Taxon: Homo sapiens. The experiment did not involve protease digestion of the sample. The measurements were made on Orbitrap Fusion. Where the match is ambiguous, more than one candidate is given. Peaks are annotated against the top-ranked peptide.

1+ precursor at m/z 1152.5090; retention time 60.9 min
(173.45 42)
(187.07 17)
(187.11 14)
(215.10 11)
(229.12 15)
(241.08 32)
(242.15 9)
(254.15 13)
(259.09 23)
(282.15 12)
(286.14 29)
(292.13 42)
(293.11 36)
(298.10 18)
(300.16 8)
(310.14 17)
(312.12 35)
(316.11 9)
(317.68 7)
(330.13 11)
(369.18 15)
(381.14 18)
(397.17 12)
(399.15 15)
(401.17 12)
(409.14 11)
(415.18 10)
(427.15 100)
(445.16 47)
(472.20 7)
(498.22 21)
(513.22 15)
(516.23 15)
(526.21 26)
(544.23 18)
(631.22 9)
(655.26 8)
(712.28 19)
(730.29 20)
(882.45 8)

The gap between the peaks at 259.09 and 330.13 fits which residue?
A residue mass of 71.04, that of alanine (A), matches the observed gap of 71.04.

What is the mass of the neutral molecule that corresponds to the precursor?
Applying (m/z − 1.00728) × 1 yields 1151.502 Da.

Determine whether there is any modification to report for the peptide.
No modification to report.

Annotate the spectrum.
259.09 [b2], 282.15 [int EGI-H2O], 286.14 [int ADV], 292.13 [y2-H2O], 298.10 [int EAD-H2O], 300.16 [int EGI], 310.14 [y2], 316.11 [int EAD], 330.13 [b3], 401.17 [int DVEG], 415.18 [int EADV], 445.16 [b4], 516.23 [a5], 526.21 [b5-H2O], 544.23 [b5], 655.26 [b6-H2O], 712.28 [b7-H2O], 730.29 [b7]

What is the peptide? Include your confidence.
- EEADVEGIQY	0.99

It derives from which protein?
Nucleoporin Nup37 (NUP37, Q8NFH4), residues 54 to 63.

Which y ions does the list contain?
y2.